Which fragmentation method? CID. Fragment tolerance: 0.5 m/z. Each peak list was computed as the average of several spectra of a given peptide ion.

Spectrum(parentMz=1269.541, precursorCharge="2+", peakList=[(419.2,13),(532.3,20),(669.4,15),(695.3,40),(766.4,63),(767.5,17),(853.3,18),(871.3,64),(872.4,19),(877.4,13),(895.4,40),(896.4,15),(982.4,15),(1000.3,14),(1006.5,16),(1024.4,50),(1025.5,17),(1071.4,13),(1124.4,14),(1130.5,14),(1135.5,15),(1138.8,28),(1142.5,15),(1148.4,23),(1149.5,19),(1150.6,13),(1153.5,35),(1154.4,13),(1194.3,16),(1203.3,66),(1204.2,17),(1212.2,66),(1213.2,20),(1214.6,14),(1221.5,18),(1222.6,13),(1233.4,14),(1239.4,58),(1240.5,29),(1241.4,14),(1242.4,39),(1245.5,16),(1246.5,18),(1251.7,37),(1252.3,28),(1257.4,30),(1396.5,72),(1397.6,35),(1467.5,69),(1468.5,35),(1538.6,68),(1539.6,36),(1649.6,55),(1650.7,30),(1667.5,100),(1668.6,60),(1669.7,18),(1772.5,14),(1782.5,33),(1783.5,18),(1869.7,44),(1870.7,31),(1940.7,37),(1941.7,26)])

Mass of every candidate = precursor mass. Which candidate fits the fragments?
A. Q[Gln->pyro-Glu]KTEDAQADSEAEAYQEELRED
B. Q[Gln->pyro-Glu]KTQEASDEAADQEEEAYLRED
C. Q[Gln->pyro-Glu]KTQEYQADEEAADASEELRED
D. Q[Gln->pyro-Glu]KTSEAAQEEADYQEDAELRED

Answer: B (Q[Gln->pyro-Glu]KTQEASDEAADQEEEAYLRED).

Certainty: 0.99
Peak identities: 1667.5 y14; 1396.5 y11; 1467.5 y12; 1538.6 y13; 871.3 b8; 766.4 y6; 1668.6 y14 isotope; 1024.4 y8; 1869.7 y16; 895.4 y7; 695.3 y5; 1940.7 y17; 1539.6 y13 isotope; 1397.6 y11 isotope; 1153.5 y9; 1468.5 y12 isotope; 1782.5 y15; 1870.7 y16 isotope; 1257.4 b12; 1941.7 y17 isotope; 532.3 y4; 872.4 b8 isotope; 853.3 b8-H2O; 1783.5 y15 isotope; 1025.5 y8 isotope; 767.5 y6 isotope; 896.4 y7 isotope; 982.4 b9-H2O; 669.4 b6; 1142.5 b11; 1135.5 y9-H2O; 1000.3 b9; 1124.4 b11-H2O; 877.4 y7-H2O; 1154.4 y9 isotope; 1071.4 b10; 419.2 y3